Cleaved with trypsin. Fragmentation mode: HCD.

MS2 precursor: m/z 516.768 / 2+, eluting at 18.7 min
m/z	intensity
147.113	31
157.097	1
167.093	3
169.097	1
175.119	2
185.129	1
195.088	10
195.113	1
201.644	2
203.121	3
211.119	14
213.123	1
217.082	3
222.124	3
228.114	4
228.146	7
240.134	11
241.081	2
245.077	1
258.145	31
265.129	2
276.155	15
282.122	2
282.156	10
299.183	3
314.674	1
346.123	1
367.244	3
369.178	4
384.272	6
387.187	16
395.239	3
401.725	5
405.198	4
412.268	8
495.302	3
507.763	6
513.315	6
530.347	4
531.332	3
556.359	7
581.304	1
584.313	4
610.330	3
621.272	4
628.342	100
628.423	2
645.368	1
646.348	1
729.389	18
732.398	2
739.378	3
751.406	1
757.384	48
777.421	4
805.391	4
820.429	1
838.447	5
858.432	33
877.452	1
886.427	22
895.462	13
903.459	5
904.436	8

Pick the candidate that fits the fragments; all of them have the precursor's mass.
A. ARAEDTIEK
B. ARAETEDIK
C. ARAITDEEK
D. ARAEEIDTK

The peptide is ARAITDEEK (C).

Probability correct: 99%
Ions assigned: 147.113 -> y1+, 276.155 -> y2+, 405.198 -> y3+, 621.272 -> y5+, 805.391 -> y7+, 228.146 -> b2+, 299.183 -> b3+, 412.268 -> b4+, 513.315 -> b5+, 628.342 -> b6+, 314.674 -> b6++, 757.384 -> b7+, 886.427 -> b8+, 258.145 -> y2-H2O+, 387.187 -> y3-H2O+, 211.119 -> b2-NH3+, 282.156 -> b3-NH3+, 395.239 -> b4-NH3+, 495.302 -> b5-H2O+, 610.330 -> b6-H2O+, 739.378 -> b7-H2O+, 384.272 -> a4+, 729.389 -> a7+, 858.432 -> a8+, 507.763 -> precursor-H2O++, 185.129 -> int(AI), 217.082 -> int(TD), 245.077 -> int(DE), 346.123 -> int(TDE)